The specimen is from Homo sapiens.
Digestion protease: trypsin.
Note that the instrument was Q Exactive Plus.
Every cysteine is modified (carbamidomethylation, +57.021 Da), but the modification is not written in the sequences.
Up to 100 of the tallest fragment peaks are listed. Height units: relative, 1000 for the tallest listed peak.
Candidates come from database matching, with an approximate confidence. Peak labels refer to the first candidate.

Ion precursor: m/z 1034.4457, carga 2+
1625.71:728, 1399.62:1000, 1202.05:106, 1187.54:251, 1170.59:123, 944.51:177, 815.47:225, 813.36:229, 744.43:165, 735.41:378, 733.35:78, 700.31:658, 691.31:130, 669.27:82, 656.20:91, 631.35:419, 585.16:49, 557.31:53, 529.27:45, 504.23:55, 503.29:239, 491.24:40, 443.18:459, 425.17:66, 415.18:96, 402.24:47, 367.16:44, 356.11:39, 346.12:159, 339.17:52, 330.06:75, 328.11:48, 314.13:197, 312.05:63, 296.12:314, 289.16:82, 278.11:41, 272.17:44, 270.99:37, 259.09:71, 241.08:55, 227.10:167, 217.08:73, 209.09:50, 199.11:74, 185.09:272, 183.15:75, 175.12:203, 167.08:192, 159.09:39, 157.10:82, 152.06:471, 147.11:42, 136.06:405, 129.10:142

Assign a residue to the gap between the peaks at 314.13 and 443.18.
Measured gap 129.05 versus residue mass 129.04: a match to glutamate (E).

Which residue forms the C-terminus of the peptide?
Arginine [R].

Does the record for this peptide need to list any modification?
Yes, namely phosphorylation on Y9.

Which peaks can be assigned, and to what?
157.10 (a2) | 167.08 (b2-H2O) | 175.12 (y1) | 185.09 (b2) | 199.11 (int EP-CO) | 209.09 (int EP-H2O) | 217.08 (int SE) | 227.10 (int EP) | 241.08 (int EE-H2O) | 259.09 (int EE) | 289.16 (y2) | 296.12 (b3-H2O) | 314.13 (b3) | 328.11 (int SEE-H2O) | 346.12 (int SEE) | 402.24 (y3) | 415.18 (a4) | 425.17 (b4-H2O) | 443.18 (b4) | 503.29 (y4) | 585.16 (int EPDY[Phospho]) | 631.35 (y5) | 669.27 (b6) | 691.31 (y11-H2O^2) | 700.31 (y11^2) | 744.43 (y6) | 813.36 (y13^2) | 815.47 (y7) | 944.51 (y8) | 1187.54 (y9) | 1399.62 (y11) | 1625.71 (y13)

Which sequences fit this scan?
- PSEEPEPDY[Phospho]EAIQTLNR, 99%

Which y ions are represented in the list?
y1, y2, y3, y4, y5, y6, y7, y8, y9, y11 and y13.

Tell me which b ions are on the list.
b2, b3, b4 and b6.

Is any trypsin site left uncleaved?
Zero.

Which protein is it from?
Phosphoprotein associated with glycosphingolipid-enriched microdomains 1 (PAG1, Q9NWQ8), residues 379 to 395.